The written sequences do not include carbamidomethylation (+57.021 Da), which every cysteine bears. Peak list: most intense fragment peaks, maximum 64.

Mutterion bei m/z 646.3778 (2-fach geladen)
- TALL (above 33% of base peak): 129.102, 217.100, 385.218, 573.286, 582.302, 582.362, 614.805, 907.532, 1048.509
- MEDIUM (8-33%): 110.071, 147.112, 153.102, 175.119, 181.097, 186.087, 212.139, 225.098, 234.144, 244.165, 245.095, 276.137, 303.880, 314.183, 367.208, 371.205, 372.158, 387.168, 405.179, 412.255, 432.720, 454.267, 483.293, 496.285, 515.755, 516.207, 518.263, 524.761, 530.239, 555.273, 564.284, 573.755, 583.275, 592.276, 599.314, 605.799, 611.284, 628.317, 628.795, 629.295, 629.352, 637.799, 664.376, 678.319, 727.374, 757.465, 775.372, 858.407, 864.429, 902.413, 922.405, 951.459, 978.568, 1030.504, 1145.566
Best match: GQKAPAQKAPAPK
Reliability: 99%
Modifications: none | Chemical formula: C57H98N18O16 | Calculated mass: 1290.7408 Da | Intensity explained: 25% | Backbone bonds with an ion: 7 of 12 | Protein match: Large ribosomal subunit protein eL14 (RPL14, P50914) | Species: Homo sapiens | Observed mass: 1290.741 Da | Order not fixed by the main ion series: G1-Q2, P5-K8, P10-A11
Peak labels:
129.102 → y1-18
147.112 → y1
186.087 → b2
244.165 → y2
314.183 → b3
367.208 → b4-18
385.218 → b4
412.255 → y4
454.267 → y9^2
483.293 → y5
907.532 → y9
978.568 → y10
Probably co-isolated: M(ox)PPSHQLDHSK, 2+, precursor 646.81. Ions: y2 234.144, b2 245.095, y3 371.205, y5 599.314, y6 727.374, y7 864.429, b8 922.405, y8 951.459, y9 1048.509, y10 1145.566

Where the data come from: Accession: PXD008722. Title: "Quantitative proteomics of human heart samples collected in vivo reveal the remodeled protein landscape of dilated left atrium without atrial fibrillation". Sample: Homo sapiens. The sample: material: right atrium biopsy; clinical group: mitral valve regurgitation; fraction: 11. Proteolytic enzyme: trypsin. Acquired on Q Exactive with HCD.